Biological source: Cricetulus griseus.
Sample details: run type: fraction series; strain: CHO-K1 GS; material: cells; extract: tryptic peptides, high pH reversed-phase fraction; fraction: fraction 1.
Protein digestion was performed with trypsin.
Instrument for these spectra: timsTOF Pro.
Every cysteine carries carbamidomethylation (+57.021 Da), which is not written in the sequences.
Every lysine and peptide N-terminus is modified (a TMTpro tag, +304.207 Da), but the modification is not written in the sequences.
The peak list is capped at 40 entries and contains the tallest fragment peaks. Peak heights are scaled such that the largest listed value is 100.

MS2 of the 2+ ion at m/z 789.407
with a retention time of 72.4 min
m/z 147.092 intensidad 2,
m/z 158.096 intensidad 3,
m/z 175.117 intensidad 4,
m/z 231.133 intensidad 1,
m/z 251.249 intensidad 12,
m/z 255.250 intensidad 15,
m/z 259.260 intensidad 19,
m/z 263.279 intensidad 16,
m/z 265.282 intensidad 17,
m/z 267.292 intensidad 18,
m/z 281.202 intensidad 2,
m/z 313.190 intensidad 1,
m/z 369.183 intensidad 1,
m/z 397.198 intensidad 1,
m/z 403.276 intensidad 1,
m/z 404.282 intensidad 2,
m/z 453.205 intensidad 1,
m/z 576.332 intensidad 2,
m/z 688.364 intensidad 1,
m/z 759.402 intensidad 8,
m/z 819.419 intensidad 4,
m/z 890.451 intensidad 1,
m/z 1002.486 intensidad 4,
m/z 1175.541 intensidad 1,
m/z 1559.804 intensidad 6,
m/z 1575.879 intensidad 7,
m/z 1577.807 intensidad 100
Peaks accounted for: y1+ 175.117; y6+ 688.364; y7+ 759.402; y10+ 1002.486; b1+ 404.282; b3+ 576.332; b6+ 819.419; b7+ 890.451; precursor+ 1577.807
Possible sequences:
  VGDAGDAPELSSR, 0.90
Cleavages seen: 5 of 12
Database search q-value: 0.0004